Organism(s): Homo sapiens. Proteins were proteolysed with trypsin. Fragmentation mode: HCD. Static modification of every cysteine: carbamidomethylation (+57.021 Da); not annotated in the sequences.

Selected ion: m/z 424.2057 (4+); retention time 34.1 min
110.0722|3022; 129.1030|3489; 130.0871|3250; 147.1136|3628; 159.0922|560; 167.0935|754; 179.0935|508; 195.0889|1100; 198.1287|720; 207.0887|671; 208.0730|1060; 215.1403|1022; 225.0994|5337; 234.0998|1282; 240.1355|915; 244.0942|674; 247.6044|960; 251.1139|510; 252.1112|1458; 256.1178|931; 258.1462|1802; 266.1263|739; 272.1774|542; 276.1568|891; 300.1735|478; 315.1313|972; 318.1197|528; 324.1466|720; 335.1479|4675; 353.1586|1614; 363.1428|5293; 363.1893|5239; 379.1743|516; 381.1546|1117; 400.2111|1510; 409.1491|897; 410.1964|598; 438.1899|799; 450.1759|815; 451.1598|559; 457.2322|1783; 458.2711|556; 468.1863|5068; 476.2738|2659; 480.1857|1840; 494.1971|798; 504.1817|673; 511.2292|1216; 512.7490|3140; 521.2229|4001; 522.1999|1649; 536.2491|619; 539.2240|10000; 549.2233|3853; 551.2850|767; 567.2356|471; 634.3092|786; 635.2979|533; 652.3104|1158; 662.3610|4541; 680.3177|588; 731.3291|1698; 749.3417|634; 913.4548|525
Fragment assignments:
- 147.11: y_1 +K
- 276.16: y_2 +E
- 363.19: y_3 +S
- 476.27: y_4 +L
- 662.36: y_5 +W
- 400.21: y_6^2 +H
- 913.45: y_8 +GG
- 457.23: y_8^2
- 225.10: b_2 +SH
- 353.16: b_3 +Q
- 468.19: b_4 +D
- 539.22: b_5 +A
- 652.31: b_6 +L
- 129.10: y_1-H2O
- 130.09: y_1-NH3
- 258.15: y_2-H2O
- 512.75: y_9-H2O^2
- 207.09: b_2-H2O
- 335.15: b_3-H2O
- 450.18: b_4-H2O
- 451.16: b_4-NH3
- 522.20: b_5-NH3
- 511.23: a_5
- 167.09: int(GH-CO)
- 195.09: int(GH)
- 244.09: int(QD)
- 252.11: int(GGH)
- 266.13: int(HQ)
- 272.18: int(WL-CO)
- 300.17: int(WL)
- 315.13: int(QDA)
- 324.15: int(HW)
- 381.15: int(HQD)
- 438.19: int(GGHW)
- 110.07: immonium H
- 159.09: immonium W
Interpretation: SHQDALEGGHWLSEK 99%
Chemical formula: C73H108N22O25
Monoisotopic mass: 1692.7856 Da
Share of listed intensity explained: 70%
Bond coverage: 12 of 14
Source protein: Dickkopf-like protein 1 (DKKL1, Q9UK85)
Protein positions: 179-193
Order not fixed by the main ion series: S1-H2